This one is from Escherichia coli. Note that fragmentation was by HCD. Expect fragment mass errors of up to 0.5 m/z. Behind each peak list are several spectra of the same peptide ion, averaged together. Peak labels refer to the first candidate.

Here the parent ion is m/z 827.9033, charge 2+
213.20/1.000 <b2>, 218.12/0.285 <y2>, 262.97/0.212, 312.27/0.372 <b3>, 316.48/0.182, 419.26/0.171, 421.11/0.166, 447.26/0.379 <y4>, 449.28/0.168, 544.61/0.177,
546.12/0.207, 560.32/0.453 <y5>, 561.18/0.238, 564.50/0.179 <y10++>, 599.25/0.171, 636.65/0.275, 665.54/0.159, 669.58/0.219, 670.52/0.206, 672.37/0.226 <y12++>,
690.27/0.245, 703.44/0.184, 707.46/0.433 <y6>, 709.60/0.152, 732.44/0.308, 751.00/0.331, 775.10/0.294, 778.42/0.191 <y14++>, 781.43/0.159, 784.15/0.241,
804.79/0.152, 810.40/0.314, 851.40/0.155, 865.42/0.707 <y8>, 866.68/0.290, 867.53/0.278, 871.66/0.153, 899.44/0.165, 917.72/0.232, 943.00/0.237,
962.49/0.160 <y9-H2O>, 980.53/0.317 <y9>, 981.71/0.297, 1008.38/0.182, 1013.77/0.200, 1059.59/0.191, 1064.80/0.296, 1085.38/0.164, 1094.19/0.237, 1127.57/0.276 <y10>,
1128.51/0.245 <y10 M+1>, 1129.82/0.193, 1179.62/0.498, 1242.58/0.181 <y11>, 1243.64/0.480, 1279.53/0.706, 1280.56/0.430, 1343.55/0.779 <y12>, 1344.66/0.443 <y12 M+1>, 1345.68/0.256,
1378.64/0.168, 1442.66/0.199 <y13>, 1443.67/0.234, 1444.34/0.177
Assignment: VIVTDM[+15.9949]DGTFLNDAK (prob. 0.99)
Intensity explained: 38%
Cleavages seen: 11 of 14
Taxon: Escherichia coli
Residues the ladder does not order: G8-T9, N12-D13, A14-K15